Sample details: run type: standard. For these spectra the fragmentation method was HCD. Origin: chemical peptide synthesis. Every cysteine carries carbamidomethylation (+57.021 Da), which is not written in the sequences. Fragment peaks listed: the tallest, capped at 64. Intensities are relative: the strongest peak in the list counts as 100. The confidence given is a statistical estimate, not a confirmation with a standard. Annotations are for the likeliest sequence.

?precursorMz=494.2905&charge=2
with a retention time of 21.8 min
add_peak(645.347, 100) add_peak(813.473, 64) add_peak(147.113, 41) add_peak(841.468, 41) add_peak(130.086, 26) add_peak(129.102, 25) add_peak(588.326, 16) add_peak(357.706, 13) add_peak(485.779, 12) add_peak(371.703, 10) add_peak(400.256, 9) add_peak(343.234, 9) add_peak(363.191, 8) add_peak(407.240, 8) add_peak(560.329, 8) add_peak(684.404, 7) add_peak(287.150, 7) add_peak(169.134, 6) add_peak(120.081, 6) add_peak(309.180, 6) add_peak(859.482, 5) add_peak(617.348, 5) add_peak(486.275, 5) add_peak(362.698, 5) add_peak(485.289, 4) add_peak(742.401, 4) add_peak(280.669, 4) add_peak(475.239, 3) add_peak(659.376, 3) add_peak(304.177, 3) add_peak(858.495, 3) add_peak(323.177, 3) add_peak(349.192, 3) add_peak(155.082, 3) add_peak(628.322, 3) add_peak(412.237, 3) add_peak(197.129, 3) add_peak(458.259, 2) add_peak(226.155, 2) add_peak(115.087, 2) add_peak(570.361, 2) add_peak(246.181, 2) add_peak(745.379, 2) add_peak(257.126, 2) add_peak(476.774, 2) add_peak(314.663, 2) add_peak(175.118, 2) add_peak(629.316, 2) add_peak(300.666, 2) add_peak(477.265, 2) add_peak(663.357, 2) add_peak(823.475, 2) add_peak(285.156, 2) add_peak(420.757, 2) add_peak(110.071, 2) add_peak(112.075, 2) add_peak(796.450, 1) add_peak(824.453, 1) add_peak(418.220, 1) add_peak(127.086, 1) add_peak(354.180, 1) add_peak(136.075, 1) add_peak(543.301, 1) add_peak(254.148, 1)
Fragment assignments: imm(F) (120.081), int GP-CO (127.086), y1-H2O (129.102), y1-NH3 (130.086), y1 (147.113), int GP (155.082), int PV-CO (169.134), int PV (197.129), y2 (246.181), int GPV (254.148), int NGL (285.156), b2-NH3 (287.150), b2 (304.177), b6-NH3^2 (314.663), b6^2 (323.177), y3 (343.234), b7-H2O^2 (362.698), b7-NH3^2 (363.191), b7^2 (371.703), y4 (400.256), b3 (418.220), y8^2 (420.757), b4 (475.239), parent-H2O^2 (485.289), parent-NH3^2 (485.779), a5 (560.329), y6 (570.361), b5 (588.326), a6 (617.348), b6-NH3 (628.322), b6 (645.347), y7 (684.404), b7 (742.401), a8 (813.473), y8-NH3 (823.475), b8 (841.468)
ID: FRNGLGPVK
Reliability: 99%
Explained intensity: 84% | Measured neutral mass: 986.566 Da